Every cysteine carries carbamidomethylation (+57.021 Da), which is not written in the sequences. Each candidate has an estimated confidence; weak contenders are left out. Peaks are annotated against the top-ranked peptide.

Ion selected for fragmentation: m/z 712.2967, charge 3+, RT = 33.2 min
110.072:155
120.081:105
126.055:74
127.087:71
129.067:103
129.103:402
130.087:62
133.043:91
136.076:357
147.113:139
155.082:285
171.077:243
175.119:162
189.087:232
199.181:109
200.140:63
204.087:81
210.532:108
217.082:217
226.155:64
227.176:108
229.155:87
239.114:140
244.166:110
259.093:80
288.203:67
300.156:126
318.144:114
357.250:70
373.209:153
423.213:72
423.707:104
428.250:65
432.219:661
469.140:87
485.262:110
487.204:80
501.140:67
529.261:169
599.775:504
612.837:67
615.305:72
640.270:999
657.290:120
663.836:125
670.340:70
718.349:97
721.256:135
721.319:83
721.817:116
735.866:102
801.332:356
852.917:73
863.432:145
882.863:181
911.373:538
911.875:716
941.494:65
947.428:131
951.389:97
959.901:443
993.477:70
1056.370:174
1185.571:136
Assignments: 175.119 [y1], 863.432 [y6], 432.219 [y6^2+], 599.775 [y9^2+], 657.290 [y10^2+], 721.319 [y11^2+], 801.332 [y12^2+], 882.863 [y13^2+], 911.373 [y14^2+], 959.901 [y15^2+], 640.270 [y15^3+], 217.082 [b2], 718.349 [y5-NH3], 423.707 [y6-NH3^2+], 951.389 [y15-NH3^2+], 189.087 [a2], 318.144 [internal PGY], 120.081 [imm. F], 133.043 [imm. C(cam)], 136.076 [imm. Y], 721.817 [y11^2+ 13C], 911.875 [y14^2+ 13C]
Interpretation: TDPGYCQDYGDQPFCRR (99%)
PTMs: only the fixed ones
Calculated monoisotopic mass: 2133.8633 Da
Explained intensity: 57%
Bonds covered: 9 of 16
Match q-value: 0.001
Protein match: Uncharacterized protein LOC116297886 (LOC116297886, A0A6P8I2N1)
Residues: 62-78
Residues whose order the peaks leave open: T1-D2, Y9-D11, Q12-R16

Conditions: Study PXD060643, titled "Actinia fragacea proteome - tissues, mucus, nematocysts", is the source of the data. The specimen is from Actinia fragacea. Conditions of this sample: extract: SDT buffer protein extract, trypsin digest. The proteins were cleaved with trypsin. MS instrument: Q Exactive HF | fragmentation: HCD.